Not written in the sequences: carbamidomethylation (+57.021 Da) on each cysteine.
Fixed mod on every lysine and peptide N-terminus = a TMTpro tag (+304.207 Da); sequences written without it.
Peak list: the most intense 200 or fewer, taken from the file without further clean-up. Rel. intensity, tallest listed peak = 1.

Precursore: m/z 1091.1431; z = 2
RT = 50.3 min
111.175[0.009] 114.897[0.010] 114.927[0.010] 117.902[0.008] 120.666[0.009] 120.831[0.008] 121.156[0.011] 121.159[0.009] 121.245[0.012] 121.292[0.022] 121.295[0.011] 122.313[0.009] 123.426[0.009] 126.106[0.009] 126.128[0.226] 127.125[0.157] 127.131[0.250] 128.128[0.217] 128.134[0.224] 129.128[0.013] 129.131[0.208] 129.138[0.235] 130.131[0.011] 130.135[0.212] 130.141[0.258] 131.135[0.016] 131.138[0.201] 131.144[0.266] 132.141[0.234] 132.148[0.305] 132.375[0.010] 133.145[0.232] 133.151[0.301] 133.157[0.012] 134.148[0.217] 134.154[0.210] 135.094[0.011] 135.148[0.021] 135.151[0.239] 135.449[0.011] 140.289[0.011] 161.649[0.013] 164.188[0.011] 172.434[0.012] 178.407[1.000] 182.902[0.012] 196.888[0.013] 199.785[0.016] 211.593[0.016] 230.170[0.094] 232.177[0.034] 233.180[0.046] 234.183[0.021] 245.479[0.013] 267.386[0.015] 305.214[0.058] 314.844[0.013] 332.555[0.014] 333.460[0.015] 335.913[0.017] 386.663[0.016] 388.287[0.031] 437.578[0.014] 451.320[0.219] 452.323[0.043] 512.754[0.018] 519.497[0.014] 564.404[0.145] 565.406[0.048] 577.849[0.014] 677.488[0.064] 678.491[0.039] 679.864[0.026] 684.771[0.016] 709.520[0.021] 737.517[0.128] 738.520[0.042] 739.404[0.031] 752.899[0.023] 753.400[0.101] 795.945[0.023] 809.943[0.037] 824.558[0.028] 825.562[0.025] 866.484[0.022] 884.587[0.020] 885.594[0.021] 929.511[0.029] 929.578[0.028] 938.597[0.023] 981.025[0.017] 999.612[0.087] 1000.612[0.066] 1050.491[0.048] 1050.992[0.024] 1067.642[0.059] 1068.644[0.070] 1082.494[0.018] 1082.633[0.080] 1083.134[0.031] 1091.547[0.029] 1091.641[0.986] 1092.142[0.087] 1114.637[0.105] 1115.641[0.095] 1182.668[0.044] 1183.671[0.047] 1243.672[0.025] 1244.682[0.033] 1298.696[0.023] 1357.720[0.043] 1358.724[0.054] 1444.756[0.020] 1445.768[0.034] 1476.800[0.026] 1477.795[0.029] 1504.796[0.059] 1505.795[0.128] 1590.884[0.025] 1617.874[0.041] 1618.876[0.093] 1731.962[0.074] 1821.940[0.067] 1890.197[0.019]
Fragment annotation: 451.320 = y1 +K | 564.404 = y2 +L | 677.488 = y3 +I | 824.558 = y4 +F | 938.597 = y5 +N | 1067.642 = y6 +E | 1182.668 = y7 +D | 1444.756 = y9 +FD | 737.517 = b1 +K | 884.587 = b2 +F | 999.612 = b3 +D | 1114.637 = b4 +D | 1243.672 = b5 +E | 1357.720 = b6 +N | 1504.796 = b7 +F | 752.899 = b7(2+) | 1617.874 = b8 +I | 709.520 = a1 | 1476.800 = a7 | 1082.633 = precursor-NH3(2+) | 305.214 = intact tag | 126.128 = reporter ion | 127.125 = reporter ion | 127.131 = reporter ion | 128.128 = reporter ion | 128.134 = reporter ion | 129.128 = reporter ion | 129.131 = reporter ion | 129.138 = reporter ion | 130.131 = reporter ion | 130.135 = reporter ion | 130.141 = reporter ion | 131.135 = reporter ion | 131.138 = reporter ion | 131.144 = reporter ion | 132.141 = reporter ion | 132.148 = reporter ion | 133.145 = reporter ion | 133.151 = reporter ion | 133.157 = reporter ion | 134.148 = reporter ion | 134.154 = reporter ion | 135.148 = reporter ion | 135.151 = reporter ion | 452.323 = y1 isotope | 565.406 = y2 isotope | 678.491 = y3 isotope | 738.520 = b1 isotope | 825.562 = y4 isotope | 885.594 = b2 isotope | 1000.612 = b3 isotope | 1068.644 = y6 isotope | 1083.134 = precursor-NH3(2+) isotope | 1115.641 = b4 isotope | 1183.671 = y7 isotope | 1244.682 = b5 isotope | 1358.724 = b6 isotope | 1445.768 = y9 isotope | 1477.795 = a7 isotope
Leading candidate: KFDDENFILK
Match probability: 0.99
Not ruled out: none
Modifications: only the fixed ones
Molecular formula: C83[13C]21H164N16[15N]6O27
Monoisotopic mass: 2180.2663 Da
Explained intensity: 63%
Bonds covered: 9 of 9
Protein's organism: Homo sapiens

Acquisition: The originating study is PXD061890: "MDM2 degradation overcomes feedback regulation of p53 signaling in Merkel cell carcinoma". Sample organism: Homo sapiens. The protease used was trypsin. Data were collected with HCD fragmentation on Orbitrap Fusion Lumos.